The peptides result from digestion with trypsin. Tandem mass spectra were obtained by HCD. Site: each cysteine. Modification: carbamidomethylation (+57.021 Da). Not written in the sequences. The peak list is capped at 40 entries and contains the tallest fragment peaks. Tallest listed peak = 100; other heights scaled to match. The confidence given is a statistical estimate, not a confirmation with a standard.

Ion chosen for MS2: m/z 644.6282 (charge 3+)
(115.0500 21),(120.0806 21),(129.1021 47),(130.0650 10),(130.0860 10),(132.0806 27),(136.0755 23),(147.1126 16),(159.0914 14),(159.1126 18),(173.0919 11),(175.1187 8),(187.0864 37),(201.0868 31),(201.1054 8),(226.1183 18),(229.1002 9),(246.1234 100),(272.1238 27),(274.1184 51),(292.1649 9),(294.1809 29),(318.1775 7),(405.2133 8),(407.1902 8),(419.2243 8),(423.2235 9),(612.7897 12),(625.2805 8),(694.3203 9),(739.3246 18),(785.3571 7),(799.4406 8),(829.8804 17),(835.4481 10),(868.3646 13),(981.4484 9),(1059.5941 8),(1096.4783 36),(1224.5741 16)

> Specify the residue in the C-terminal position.
K, lysine.

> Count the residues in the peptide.
16 residues.

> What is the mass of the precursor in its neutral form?
With 1.00728 as the proton mass, (m/z − 1.00728) × 3 = 1930.863 Da.

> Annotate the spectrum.
ion	m/z
immonium F	120.08
y(1)-H2O	129.10
y(1)-NH3	130.09
immonium Y	136.08
y(1)	147.11
immonium W	159.09
int AE-CO	173.09
int AE	201.09
a(2)	246.12
int AEA	272.12
b(2)	274.12
int YK	292.16
y(2)	294.18
y(3)-H2O	405.21
int YKD	407.19
y(3)	423.22
y(10)(2+)	612.79
y(5)	625.28
y(11)(2+)	694.32
y(6)	739.32
y(13)-H2O(2+)	785.36
y(14)(2+)	829.88
y(7)	868.36
y(8)	981.45
y(9)	1096.48
y(10)	1224.57

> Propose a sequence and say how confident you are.
SWAEAYKDLENSDEFK [0.99]

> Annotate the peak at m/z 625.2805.
m/z 625.2805 is assigned as y(5), that is, the last 5 residues (SDEFK), charge 1+.